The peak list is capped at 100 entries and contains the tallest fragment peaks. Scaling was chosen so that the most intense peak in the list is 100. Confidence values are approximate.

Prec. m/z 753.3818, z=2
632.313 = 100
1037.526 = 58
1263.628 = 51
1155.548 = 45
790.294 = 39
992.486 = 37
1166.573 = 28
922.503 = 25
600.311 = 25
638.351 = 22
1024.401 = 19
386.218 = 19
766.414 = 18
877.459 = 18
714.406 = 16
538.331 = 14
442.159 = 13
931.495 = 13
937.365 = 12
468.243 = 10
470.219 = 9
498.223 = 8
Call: EIPEDGVQGLFSSK, very high
Formula: C66H104N16O24
Calculated mass: 1504.7409 Da
Mass error: +5.4 ppm
Bonds covered: 7 of 13
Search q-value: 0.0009
Order taken from the database: E1-I2, G6-V7, G9-L10, F11-K14
Assignments:
468.243: y4
638.351: y6
766.414: y7
922.503: y9
1037.526: y10
1166.573: y11
1263.628: y12
632.313: y12++
498.223: int PEDGV

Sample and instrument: The sample analysed here came from Arabidopsis thaliana. Recorded for this sample: strain: Col-0; time: 2.5 weeks growth; medium: soil, 16 hour photoperiod. The digest was prepared with trypsin. Instrument | Q Exactive.